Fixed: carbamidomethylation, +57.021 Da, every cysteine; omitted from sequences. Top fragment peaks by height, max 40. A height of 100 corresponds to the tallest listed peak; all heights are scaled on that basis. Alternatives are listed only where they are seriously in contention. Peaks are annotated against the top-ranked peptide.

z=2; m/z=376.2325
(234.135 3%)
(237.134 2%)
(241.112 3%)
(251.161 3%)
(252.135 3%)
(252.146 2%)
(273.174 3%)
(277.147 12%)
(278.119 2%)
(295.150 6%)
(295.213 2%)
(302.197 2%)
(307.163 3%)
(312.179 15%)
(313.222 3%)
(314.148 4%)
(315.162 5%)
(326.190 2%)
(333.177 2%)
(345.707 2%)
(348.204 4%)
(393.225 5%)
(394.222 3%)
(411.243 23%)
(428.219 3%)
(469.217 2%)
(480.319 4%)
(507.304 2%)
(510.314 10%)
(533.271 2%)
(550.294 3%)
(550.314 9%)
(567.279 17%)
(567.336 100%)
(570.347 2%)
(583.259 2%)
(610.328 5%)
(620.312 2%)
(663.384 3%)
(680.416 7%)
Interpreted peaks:
- 237.134: internal-VH
- 295.150: y2-NH3
- 312.179: y2
- 393.225: internal-GVVH
- 394.222: y3-NH3
- 411.243: y3
- 510.314: y4
- 550.314: y5-NH3
- 567.336: y5
- 663.384: y6-NH3
- 680.416: y6
Top hit: ALGVVHR [0.99]
PTMs: none | Calculated monoisotopic mass: 750.4501 Da | Precursor error: +0.5 ppm | Cleavages seen: 5 of 6 | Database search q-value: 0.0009 | Source protein: GTP pyrophosphokinase rsh (spoT, A0A0H3C9W6) | Residues: 296-302 | Species: Caulobacter vibrioides | Neutral mass: 750.450 Da

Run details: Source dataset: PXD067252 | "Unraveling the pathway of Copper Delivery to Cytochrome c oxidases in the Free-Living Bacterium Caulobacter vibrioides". The sample was obtained from Caulobacter vibrioides NA1000. Enzymatic digestion was performed using trypsin. MS/MS acquired on timsTOF Pro.